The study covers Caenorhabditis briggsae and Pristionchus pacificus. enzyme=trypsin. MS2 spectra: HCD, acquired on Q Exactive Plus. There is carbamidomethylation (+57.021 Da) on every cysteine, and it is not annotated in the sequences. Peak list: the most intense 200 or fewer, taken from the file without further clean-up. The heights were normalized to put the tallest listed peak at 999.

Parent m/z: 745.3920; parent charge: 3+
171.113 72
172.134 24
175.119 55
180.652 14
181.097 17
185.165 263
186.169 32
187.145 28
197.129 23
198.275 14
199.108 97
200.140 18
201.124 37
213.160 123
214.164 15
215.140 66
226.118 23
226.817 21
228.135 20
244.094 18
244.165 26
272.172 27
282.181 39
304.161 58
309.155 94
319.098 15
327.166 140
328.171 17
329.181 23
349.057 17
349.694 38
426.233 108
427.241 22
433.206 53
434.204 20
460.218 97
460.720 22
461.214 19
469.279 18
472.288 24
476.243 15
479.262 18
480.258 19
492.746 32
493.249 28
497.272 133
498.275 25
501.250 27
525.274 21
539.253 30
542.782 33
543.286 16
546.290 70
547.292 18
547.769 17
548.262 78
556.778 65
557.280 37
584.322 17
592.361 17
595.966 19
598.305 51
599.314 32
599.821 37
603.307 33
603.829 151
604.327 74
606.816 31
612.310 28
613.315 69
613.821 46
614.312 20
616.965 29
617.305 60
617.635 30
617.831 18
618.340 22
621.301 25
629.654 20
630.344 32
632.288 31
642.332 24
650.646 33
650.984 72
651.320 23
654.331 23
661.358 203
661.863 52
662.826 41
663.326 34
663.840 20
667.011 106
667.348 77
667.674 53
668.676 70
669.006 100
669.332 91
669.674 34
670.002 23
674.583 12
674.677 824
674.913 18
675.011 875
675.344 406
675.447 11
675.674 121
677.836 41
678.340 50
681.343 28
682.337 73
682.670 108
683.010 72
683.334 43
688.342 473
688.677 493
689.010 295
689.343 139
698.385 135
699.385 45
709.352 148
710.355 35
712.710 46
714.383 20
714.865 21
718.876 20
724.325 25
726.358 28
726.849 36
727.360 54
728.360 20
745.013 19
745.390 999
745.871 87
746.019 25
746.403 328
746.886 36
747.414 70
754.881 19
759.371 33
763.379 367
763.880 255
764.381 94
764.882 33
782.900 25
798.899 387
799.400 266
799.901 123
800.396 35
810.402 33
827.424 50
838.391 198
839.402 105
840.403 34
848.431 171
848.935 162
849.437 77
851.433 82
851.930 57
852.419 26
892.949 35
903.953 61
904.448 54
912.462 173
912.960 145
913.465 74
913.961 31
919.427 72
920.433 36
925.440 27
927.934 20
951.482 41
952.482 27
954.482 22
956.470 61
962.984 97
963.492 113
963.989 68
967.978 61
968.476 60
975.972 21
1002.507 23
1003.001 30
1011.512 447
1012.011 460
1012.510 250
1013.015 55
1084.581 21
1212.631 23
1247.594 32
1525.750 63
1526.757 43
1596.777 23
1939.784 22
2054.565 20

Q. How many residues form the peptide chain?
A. The peptide has 20 residues.

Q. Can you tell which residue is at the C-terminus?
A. Residue: arginine (R).

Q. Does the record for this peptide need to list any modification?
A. The answer is no.

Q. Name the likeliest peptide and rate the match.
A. VIPTQVAPSEQKEEPESLPR - 0.99

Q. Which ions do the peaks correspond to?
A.
- 745.390: p^3
- 675.011: y18^3 M+1
- 674.677: y18^3
- 1012.011: y18^2 M+1
- 1011.512: y18^2
- 675.344: y18^3 M+2
- 798.899: y14^2
- 763.379: y13^2
- 799.400: y14^2 M+1
- 185.165: a2
- 763.880: y13^2 M+1
- 1012.510: y18^2 M+2
- 912.462: y16^2
- 848.431: y15^2
- 848.935: y15^2 M+1
- 912.960: y16^2 M+1
- 327.166: int(PTQ)
- 698.385: y6
- 497.272: int(PTQVA)
- 213.160: b2
- 799.901: y14^2 M+2
- 675.674: y18^3 M+3
- 963.492: y17^2 M+1
- 426.233: int(PTQV)
- 962.984: y17^2
- 764.381: y13^2 M+2
- 309.155: int(PTQ-18)
- 849.437: y15^2 M+2
- 913.465: y16^2 M+2
- 963.989: y17^2 M+2
- 1525.750: y13
- 956.470: y8
- 903.953: y16-17^2
- 1013.015: y18^2 M+3
- 175.119: y1
- 904.448: y16-17^2 M+1
- 598.305: y10-17^2
- 827.424: y7
- 699.385: y6 M+1
- 1526.757: y13 M+1
- 662.826: y11-17^2
- 349.694: y6^2
- 800.396: y14^2 M+3
- 663.326: y11-17^2 M+1
- 810.402: y7-17
- 764.882: y13^2 M+3
- 542.782: y9^2
- 186.169: a2 M+1
- 913.961: y16^2 M+3
- 606.816: y10^2
- 1003.001: y18-18^2 M+1
- 272.172: y2
- 498.275: int(PTQVA) M+1
- 472.288: y4
- 1212.631: y10
- 329.181: int(TQV)
- 1596.777: y14
- 1002.507: y18-18^2
- 228.135: y4-17^2
- 328.171: int(PTQ) M+1
- 543.286: y9^2 M+1
- 214.164: b2 M+1